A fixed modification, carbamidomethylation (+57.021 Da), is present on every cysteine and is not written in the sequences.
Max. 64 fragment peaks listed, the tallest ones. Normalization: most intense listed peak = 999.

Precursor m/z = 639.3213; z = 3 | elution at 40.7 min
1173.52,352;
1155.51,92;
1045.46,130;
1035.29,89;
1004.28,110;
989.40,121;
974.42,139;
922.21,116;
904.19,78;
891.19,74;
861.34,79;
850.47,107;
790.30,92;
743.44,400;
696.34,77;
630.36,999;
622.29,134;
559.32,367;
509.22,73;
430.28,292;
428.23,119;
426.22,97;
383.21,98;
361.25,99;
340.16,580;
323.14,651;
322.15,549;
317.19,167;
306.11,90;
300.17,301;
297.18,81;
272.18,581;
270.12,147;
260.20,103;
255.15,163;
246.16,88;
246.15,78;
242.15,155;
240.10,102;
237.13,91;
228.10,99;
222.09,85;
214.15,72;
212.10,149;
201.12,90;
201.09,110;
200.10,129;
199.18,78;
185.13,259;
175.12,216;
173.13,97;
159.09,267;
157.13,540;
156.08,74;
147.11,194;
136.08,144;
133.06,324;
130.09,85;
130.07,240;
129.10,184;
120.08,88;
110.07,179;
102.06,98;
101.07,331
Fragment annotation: 175.12: y1 +R, 246.16: y2 +A, 317.19: y3 +A, 430.28: y4 +L, 559.32: y5 +E, 630.36: y6 +A, 743.44: y7 +I, 185.13: b2 +AL, 696.34: b7, 974.42: b9 +YD, 1045.46: b10 +A, 1173.52: b11 +Q, 300.17: y3-NH3, 1155.51: b11-H2O, 157.13: a2, 101.07: imm Q, 102.06: imm E, 110.07: imm H, 136.08: imm Y
Best hit: ALSEGHTYDAQIAELAAR 99%
Modifications: none
Molecular formula: C82H130N24O29
Precursor error: -0.8 ppm
Intensity explained: 42%
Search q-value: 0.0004
Protein match: Transaldolase (tal, P9WG33)
Protein's organism: Mycobacterium tuberculosis

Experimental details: Species listed for the study: Homo sapiens and Mycobacterium tuberculosis H37Rv. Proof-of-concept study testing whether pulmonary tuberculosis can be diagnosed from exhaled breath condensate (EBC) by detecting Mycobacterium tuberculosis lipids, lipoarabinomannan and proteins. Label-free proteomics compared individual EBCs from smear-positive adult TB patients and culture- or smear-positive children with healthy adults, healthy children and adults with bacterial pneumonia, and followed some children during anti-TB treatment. Proteins were digested with trypsin. Analysis was carried out on Q Exactive HF-X.